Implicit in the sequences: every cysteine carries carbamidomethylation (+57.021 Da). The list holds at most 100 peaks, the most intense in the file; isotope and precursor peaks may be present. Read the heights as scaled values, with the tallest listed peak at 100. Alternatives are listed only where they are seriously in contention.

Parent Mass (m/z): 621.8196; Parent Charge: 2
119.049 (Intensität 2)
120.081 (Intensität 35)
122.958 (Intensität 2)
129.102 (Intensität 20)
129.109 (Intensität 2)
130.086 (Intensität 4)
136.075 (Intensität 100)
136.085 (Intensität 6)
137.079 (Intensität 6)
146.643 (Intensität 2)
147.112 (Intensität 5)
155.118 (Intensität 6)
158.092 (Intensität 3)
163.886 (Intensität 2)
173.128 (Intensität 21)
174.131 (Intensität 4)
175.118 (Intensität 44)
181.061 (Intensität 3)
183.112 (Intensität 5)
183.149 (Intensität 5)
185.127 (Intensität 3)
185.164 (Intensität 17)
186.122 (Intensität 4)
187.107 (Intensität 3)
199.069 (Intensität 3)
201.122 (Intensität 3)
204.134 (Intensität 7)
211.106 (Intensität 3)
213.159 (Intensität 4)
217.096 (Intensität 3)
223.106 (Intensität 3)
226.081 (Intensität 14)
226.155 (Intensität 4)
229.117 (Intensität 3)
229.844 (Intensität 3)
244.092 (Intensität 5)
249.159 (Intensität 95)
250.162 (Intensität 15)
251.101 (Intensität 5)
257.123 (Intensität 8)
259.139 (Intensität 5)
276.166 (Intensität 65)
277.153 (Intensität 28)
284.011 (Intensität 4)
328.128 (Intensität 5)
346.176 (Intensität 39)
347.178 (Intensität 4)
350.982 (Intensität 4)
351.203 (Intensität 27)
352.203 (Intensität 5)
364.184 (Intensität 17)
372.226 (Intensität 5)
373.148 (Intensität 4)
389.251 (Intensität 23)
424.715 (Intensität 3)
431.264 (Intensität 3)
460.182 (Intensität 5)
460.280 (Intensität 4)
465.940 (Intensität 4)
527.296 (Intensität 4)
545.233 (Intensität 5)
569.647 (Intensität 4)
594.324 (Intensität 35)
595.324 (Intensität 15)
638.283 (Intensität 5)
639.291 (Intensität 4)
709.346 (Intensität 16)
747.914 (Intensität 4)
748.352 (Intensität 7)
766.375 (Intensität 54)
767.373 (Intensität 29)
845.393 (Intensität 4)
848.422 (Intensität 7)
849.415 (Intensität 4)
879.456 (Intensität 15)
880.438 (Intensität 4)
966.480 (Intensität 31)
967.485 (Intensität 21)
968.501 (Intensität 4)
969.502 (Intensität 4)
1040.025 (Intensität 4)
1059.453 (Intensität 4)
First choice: LYSIGN[Deamidated]GSVFGK
Certainty: 99%
Also possible: none in contention
Chemical formula: C57H87N13O18
Theoretical neutral mass: 1241.6292 Da
Mass error: -3.7 ppm
From protein: Malate dehydrogenase, cytoplasmic (MDH1, P40925)
Organism: Homo sapiens
Observed mass: 1241.625 Da
Residues whose order the peaks leave open: L1-Y2, G7-V9
Interpreted peaks:
* 147.112 = y1 +K
* 204.134 = y2 +G
* 351.203 = y3 +F
* 594.324 = y6 +GSV
* 709.346 = y7 +N[Deamidated]
* 766.375 = y8 +G
* 879.456 = y9 +I
* 966.480 = y10 +S
* 277.153 = b2 +LY
* 364.184 = b3 +S
* 129.102 = y1-H2O
* 130.086 = y1-NH3
* 186.122 = y2-H2O
* 187.107 = y2-NH3
* 748.352 = y8-H2O
* 259.139 = b2-H2O
* 346.176 = b3-H2O
* 249.159 = a2
* 173.128 = int SI-CO
* 183.112 = int SI-H2O
* 201.122 = int SI
* 223.106 = int YS-CO
* 251.101 = int YS
* 120.081 = imm. F
* 136.075 = imm. Y
* 137.079 = imm. Y M+1
* 174.131 = int SI-CO M+1
* 250.162 = a2 M+1
* 347.178 = b3-H2O M+1
* 352.203 = y3 M+1
* 595.324 = y6 M+1
* 767.373 = y8 M+1
* 967.485 = y10 M+1

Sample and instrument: Organism: Homo sapiens. Frag. method: HCD.